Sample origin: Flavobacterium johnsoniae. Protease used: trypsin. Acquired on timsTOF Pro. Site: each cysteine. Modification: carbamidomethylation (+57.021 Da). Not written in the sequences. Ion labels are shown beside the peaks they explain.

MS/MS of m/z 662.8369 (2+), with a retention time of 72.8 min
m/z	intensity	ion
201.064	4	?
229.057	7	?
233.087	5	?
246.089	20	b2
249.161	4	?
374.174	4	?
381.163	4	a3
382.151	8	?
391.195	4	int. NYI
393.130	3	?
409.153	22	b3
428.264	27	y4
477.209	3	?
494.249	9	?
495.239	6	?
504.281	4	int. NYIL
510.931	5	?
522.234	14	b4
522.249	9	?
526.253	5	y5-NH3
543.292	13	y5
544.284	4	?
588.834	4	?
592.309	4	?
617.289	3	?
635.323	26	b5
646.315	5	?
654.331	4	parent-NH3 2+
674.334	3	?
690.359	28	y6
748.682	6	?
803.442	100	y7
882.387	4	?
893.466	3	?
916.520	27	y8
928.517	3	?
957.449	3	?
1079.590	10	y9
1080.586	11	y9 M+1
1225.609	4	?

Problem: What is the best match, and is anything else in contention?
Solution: MNYILFDGPVR, almost certain, 99%

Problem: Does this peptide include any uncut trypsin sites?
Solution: No, none.